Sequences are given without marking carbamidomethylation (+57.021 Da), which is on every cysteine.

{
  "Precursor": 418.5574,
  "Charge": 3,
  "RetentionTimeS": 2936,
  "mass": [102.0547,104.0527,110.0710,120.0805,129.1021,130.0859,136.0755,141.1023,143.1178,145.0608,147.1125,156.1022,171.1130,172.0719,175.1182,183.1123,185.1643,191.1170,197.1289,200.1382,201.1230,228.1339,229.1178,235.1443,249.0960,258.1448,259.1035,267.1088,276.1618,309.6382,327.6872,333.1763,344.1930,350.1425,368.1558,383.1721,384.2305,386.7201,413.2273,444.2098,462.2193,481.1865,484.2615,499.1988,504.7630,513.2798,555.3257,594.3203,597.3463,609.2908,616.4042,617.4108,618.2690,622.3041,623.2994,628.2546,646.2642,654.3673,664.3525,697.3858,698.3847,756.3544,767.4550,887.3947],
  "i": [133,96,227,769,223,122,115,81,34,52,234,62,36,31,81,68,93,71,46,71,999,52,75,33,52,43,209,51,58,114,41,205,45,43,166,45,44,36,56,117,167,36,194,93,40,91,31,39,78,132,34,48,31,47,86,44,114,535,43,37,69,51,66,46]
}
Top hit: DISGNIGIAHTR (confidence 0.99)
Formula: C52H88N18O18
Mass error: -1.6 ppm
Taxon: Bacteroides intestinalis
Observed mass: 1252.650 Da
Residues whose order the peaks leave open: D1-I2, S3-N5
Matched peaks: 175.1182 y1, 276.1618 y2, 413.2273 y3, 484.2615 y4, 597.3463 y5, 654.3673 y6, 327.6872 y6++, 767.4550 y7, 384.2305 y7++, 513.2798 y10++, 229.1178 b2, 504.7630 y10-NH3++, 201.1230 a2, 258.1448 int ISG, 259.1035 int SGN, 110.0710 imm. H
Likely co-fragmented peptide: TEHMFFEGEK, charge 3, m/z 418.85; its peaks: 147.1125 y1, 333.1763 y3, 368.1558 b3, 462.2193 y4, 499.1988 b4, 609.2908 y5, 646.2642 b5, 756.3544 y6, 887.3947 y7

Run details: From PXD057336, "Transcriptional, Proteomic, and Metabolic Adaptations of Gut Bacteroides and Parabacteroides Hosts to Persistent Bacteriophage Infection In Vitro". Digestion enzyme: trypsin. Spectra were recorded on Orbitrap Exploris 480 using HCD fragmentation.